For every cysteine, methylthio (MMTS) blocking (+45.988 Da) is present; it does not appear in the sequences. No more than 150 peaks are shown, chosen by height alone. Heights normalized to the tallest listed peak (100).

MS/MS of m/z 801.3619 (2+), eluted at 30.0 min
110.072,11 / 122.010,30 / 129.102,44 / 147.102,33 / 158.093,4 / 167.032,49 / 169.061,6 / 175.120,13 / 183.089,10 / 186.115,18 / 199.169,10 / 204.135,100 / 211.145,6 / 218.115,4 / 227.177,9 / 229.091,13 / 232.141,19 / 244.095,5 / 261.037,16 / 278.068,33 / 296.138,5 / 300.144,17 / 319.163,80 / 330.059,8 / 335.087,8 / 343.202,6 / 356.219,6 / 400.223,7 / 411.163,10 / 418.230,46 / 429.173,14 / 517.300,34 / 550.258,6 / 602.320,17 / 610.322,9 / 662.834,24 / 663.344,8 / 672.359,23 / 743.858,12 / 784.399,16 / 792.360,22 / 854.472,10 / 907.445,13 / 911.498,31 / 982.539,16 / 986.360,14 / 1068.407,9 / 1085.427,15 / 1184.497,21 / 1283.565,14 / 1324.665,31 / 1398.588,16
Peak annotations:
- y2, 204.135
- y3, 319.163
- y4, 418.230
- y5, 517.300
- y8, 854.472
- y9, 911.498
- y10, 982.539
- y14, 1324.665
- y14++, 662.834
- b3, 335.087
- b10, 986.360
- b11, 1085.427
- b12, 1184.497
- b13, 1283.565
- b14, 1398.588
- y1-H2O, 129.102
- y4-H2O, 400.223
- b2-NH3, 261.037
- b11-NH3, 1068.407
- a1, 122.010
- p-H2O++, 792.360
- internal GHT, 296.138
- imm H, 110.072
Leading candidate: CQGGNNAGHTVVVDGK (almost certain, 99%)
Formula: C63H104N22O23S2
Precursor mass error: +0.4 ppm
Intensity explained: 60%
Bonds covered: 10 of 15
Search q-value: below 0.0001
Organism: Gallus gallus
Measured neutral mass: 1600.709 Da
Order not shown by the fragments: C1-Q2, G4-N6, H9-T10, G15-K16

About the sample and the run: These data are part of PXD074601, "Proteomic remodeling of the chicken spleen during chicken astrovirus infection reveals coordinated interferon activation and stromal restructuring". The analysed material came from Gallus gallus. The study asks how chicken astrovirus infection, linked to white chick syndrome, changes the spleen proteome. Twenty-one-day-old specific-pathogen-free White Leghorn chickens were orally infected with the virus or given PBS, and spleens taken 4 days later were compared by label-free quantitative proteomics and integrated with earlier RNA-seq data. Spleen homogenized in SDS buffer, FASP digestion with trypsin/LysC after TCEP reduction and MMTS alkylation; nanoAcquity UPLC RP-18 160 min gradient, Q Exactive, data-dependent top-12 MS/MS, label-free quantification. Conditions of this sample: strain: specific-pathogen-free White Leghorn; material: spleen; time: 4 days post-infection. Peptides were generated by digestion with trypsin. Data were collected on Q Exactive.